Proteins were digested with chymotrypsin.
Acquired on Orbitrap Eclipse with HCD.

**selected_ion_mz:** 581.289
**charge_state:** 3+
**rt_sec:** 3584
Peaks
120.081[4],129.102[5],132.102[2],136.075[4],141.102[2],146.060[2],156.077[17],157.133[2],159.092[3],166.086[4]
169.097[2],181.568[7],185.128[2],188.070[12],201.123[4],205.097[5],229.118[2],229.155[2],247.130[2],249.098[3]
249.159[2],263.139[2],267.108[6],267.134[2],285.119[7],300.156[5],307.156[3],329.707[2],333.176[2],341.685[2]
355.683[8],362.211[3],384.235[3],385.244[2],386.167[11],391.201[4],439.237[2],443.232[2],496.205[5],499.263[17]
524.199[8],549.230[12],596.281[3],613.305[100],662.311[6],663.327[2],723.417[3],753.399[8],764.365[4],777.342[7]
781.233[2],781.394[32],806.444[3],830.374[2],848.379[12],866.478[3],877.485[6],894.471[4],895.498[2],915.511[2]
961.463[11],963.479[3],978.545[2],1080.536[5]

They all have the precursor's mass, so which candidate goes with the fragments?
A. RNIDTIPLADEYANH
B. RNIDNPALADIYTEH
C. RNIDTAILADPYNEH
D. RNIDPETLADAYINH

Candidate B, RNIDNPALADIYTEH.

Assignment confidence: 99%
Annotated peaks:
136.075,imm(Y)
141.102,internal PA-CO
156.077,y1
157.133,internal AL-CO
169.097,internal PA
185.128,internal AL
201.123,internal ID-CO
229.118,internal ID
267.108,y2-H2O
285.119,y2
300.156,internal LAD
307.156,b5^2+
355.683,b6^2+
384.235,b3
386.167,y3
391.201,b7^2+
499.263,b4
549.230,y4
596.281,b5-NH3
613.305,b5
662.311,y5
753.399,a7
764.365,b7-NH3
777.342,y6
781.394,b7
830.374,y7-H2O
848.379,y7
866.478,a8
894.471,b8
961.463,y8
1080.536,b10